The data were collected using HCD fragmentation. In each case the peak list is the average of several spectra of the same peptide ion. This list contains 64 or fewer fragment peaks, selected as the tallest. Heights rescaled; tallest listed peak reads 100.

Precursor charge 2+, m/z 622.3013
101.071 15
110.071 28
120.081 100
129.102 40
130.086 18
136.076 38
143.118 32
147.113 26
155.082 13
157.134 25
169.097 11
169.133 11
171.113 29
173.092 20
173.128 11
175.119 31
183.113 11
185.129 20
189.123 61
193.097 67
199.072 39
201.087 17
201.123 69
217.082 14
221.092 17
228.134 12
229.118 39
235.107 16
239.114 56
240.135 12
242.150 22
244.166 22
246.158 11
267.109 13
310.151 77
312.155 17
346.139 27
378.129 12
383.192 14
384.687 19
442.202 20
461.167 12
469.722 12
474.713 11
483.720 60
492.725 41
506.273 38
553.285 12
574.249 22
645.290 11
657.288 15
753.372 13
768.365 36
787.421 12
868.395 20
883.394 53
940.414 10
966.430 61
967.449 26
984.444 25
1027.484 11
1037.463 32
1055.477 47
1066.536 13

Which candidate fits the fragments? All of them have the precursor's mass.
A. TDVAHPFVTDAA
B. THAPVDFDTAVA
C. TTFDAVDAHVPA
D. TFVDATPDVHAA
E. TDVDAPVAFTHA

Which one? B, THAPVDFDTAVA. The matched b and y ions number 4 for A, 11 for B, 0 for C, 0 for D and 2 for E.

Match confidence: 99%
Explained peaks: 120.08: imm(F), 310.15: b3, 966.43: b9-18, 189.12: y2, 483.72: b9-18^2, 239.11: b2, 883.39: b8, 1055.48: b10, 492.73: b9^2, 199.07: int(DT-18), 506.27: b5, 768.37: b7, 1037.46: b10-18, 171.11: y2-18, 110.07: imm(H), 967.45: b9-18 13C, 984.44: b9, 242.15: y3-18, 574.25: int(PVDFD), 173.09: int(TA), 442.20: b8^2, 384.69: b7^2, 312.16: int(PVD), 383.19: int(APVD), 217.08: int(DT), 155.08: int(TA-18), 378.13: int(DFD), 169.10: int(AP), 1027.48: a10